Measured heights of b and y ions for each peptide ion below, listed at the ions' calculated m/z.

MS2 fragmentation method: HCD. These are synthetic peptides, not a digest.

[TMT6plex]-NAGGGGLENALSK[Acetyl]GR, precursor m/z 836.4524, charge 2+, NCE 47
(175.119 500) y1
(232.140 180) y2
(344.213 1000) b1
(402.246 160) y3
(415.250 280) b2
(472.272 220) b3
(489.278 160) y4
(529.293 140) b4
(586.315 130) b5
(602.362 100) y5
(643.336 550) b6
(673.399 100) y6
(756.420 240) b7
(787.442 160) y7
(885.463 180) b8
(916.485 40) y8
(999.506 190) b9
(1029.569 20) y9
(1070.543 70) b10
(1086.590 20) y10
(1143.612 20) y11
(1183.627 20) b11
(1200.633 30) y12
(1257.655 70) y13
(1270.659 10) b12
(1328.692 50) y14

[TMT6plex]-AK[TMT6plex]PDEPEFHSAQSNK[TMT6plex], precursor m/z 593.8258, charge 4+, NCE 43
(301.207 60) b1
(329.736 100) b2++
(376.276 160) y1
(435.776 800) b4++
(490.319 160) y2
(500.297 530) b5++
(503.942 40) b9+++
(532.952 40) b10+++
(548.824 120) b6++
(556.631 20) b11+++
(574.307 10) y8++
(577.351 330) y3
(613.345 1000) b7++
(658.465 60) b2
(686.879 350) b8++
(705.409 140) y4
(776.446 140) y5
(863.478 150) y6
(870.545 50) b4
(999.588 30) b5
(1225.683 30) b7
(1372.751 10) b8

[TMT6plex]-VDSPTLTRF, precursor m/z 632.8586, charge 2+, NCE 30
(166.086 30) y1
(322.187 10) y2
(423.235 10) y3
(531.298 1000) b3
(536.319 30) y4
(550.319 100) b8++
(729.398 40) b5
(734.420 760) y6
(842.482 40) b6
(943.530 20) b7

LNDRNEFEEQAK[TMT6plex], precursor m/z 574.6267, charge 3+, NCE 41
(224.160 30) y2++
(228.134 50) b2
(343.161 20) b3
(371.678 30) b6++
(376.276 850) y1
(445.212 10) b7++
(447.313 1000) y2
(499.262 80) b4
(575.371 330) y3
(613.305 100) b5
(690.359 10) y9++
(704.414 160) y4
(742.348 510) b6
(747.873 20) y10++
(804.894 20) y11++
(833.457 50) y5
(889.416 200) b7
(1018.459 220) b8
(1147.501 80) b9

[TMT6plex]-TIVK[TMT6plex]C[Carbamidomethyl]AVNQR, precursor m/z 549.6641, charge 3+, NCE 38
(175.119 590) y1
(303.178 80) y2
(331.218 310) b1
(417.220 90) y3
(444.302 260) b2
(450.818 380) b4++
(516.289 100) y4
(530.833 360) b5++
(543.370 130) b3
(552.811 140) y7++
(566.352 1000) b6++
(587.326 110) y5
(602.345 280) y8++
(615.886 570) b7++
(658.887 350) y9++
(672.907 450) b8++
(736.937 340) b9++
(1104.615 20) y7
(1203.683 20) y8
(1316.767 20) y9

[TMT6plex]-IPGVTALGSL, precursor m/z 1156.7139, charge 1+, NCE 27
(343.254 420) b1
(440.307 20) b2
(497.328 30) b3
(561.324 20) y6
(596.397 150) b4
(697.445 110) b5
(768.482 180) b6
(814.467 1000) y9
(881.566 310) b7
(938.587 120) b8
(1025.619 110) b9

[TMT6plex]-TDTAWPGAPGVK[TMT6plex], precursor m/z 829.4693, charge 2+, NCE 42
(331.218 200) b1
(376.276 760) y1
(446.245 1000) b2
(475.344 100) y2
(532.366 120) y3
(547.292 700) b3
(618.330 830) b4
(629.418 990) y4
(700.456 100) y5
(757.477 80) y6
(804.409 240) b5
(854.530 330) y7
(901.462 10) b6
(958.483 70) b7
(1029.520 30) b8
(1040.609 20) y8

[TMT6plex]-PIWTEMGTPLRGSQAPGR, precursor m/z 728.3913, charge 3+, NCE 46
(175.119 970) y1
(232.140 70) y2
(327.223 120) b1
(329.193 700) y3
(400.230 270) y4
(440.307 1000) b2
(519.794 150) y10++
(615.321 220) y6
(626.386 640) b3
(664.349 210) y13++
(672.342 880) y7
(727.434 440) b4
(779.394 130) y15++
(856.477 810) b5
(872.433 120) y16++
(892.472 120) b14++
(987.517 210) b6
(1044.539 290) b7
(1145.586 120) b8

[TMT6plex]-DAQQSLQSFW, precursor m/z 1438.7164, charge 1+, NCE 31
(205.097 20) y1
(345.197 230) b1
(352.166 10) y2
(416.234 210) b2
(544.293 520) b3
(672.351 710) b4
(759.383 980) b5
(872.468 690) b6
(1000.526 1000) b7
(1087.558 580) b8
(1234.627 250) b9